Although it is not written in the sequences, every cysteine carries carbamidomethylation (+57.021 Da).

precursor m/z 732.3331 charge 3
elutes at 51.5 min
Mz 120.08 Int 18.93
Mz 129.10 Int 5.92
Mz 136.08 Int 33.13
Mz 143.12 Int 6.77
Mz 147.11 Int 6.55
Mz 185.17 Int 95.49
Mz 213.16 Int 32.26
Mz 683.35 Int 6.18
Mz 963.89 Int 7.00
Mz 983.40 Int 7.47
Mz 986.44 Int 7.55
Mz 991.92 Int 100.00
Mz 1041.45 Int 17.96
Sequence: LVFDDM[Oxidation]PRSADYFM[Oxidation]QEAK
Probability correct: 0.60
Next best: another sequence or form (0.40)
Fragment annotation:
Mz 120.08 Int 18.93 imm(F)
Mz 129.10 Int 5.92 y1-H2O
Mz 136.08 Int 33.13 imm(Y)
Mz 143.12 Int 6.77 unassigned
Mz 147.11 Int 6.55 y1
Mz 185.17 Int 95.49 a2
Mz 213.16 Int 32.26 b2
Mz 683.35 Int 6.18 unassigned
Mz 963.89 Int 7.00 unassigned
Mz 983.40 Int 7.47 y16-NH3++
Mz 986.44 Int 7.55 unassigned
Mz 991.92 Int 100.00 y16++
Mz 1041.45 Int 17.96 y17++

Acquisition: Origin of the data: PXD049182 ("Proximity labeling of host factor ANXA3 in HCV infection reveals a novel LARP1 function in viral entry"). Conditions of this sample: organism: Homo sapiens; hepatitis C virus; strain: Huh7.5; material: cell lysate streptavidin pull-down; extract: biotinylated proteins, streptavidin enrichment, in-gel trypsin digest. The proteins were cleaved with trypsin. Run on Q Exactive, fragmented with HCD.